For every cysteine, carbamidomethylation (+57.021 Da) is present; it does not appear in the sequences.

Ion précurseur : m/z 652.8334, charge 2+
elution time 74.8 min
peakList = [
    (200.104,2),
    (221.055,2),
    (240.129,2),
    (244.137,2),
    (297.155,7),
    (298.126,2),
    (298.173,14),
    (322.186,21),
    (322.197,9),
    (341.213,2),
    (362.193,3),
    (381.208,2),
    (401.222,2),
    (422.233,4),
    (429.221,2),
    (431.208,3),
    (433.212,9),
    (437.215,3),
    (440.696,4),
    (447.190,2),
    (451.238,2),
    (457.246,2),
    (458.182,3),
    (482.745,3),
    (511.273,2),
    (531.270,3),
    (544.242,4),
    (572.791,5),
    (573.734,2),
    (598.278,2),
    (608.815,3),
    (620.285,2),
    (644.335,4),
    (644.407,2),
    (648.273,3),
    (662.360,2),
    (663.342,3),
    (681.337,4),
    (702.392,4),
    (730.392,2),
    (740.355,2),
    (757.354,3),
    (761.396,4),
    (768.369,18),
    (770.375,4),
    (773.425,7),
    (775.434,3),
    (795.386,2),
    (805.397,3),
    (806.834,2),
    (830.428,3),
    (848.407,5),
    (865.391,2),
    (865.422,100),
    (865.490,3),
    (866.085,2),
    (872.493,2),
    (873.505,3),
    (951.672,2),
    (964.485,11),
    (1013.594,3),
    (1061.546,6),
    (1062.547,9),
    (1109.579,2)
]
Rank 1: AATPVPSMIDFR (prob. 0.99)
Modified residues: none; Elemental formula: C58H93N15O17S; Calculated monoisotopic mass: 1303.6595 Da; Error: -5.5 ppm; Protein: tRNA-aminoacylation cofactor arc1 (SPAC30C2.04, Q9P6K7); Position in protein: 274-285; Protein's organism: Schizosaccharomyces pombe; Neutral mass: 1303.652 Da
Marked peaks:
y2 +FR: 322.186
y3 +D: 437.215
y5 +MI: 681.337
y6 +S: 768.369
y7 +P: 865.422
y7++: 433.212
y8 +V: 964.485
y8++: 482.745
y9 +P: 1061.546
y9++: 531.270
y7-NH3: 848.407
y10-H2O++: 572.791
y11-NH3++: 608.815
b5-H2O: 422.233
precursor-NH3++: 644.335
int(TPV): 298.173
int(SMID): 447.190
int(PSMID): 544.242

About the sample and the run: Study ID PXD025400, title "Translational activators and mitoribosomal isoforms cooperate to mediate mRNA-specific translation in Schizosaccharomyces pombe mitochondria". This one is from Schizosaccharomyces pombe 927. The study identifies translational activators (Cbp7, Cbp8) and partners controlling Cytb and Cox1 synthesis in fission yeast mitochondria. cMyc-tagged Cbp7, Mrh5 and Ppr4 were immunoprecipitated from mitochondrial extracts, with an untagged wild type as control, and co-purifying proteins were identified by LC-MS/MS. Sample conditions: material: mitochondria; extract: anti-cMyc immunoprecipitate. Digestion enzyme: trypsin. Analysis was carried out on timsTOF Pro.